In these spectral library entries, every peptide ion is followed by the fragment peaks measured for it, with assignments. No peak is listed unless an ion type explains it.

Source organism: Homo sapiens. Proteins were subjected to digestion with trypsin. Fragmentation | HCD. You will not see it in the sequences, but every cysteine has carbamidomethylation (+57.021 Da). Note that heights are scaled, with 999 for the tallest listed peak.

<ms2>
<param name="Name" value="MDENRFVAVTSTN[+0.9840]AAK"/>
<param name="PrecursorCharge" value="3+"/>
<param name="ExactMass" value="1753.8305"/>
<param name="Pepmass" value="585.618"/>
<mz>104.053 120.081 129.102 130.086 143.118 147.113 171.113 201.123 218.150 247.075 289.186 404.215 505.263 592.294 693.341 754.884 792.410 863.441 892.397 963.435</mz>
<I>513 292 936 342 565 507 234 175 381 221 500 329 294 489 999 204 302 384 270 795</I>
<assignment>"Imm-M" "Imm-F" "y1-H2O+" "y1-NH3+" "internal-VA-CO" "y1+" "internal-VA" "y2-NH3+" "y2+" "b2+" "y3+" "y4+" "y5+" "y6+" "y7+" "y14++" "y8+" "y9+" "b7+" "b8+"</assignment>
</ms2>
Confidence in the match: very strong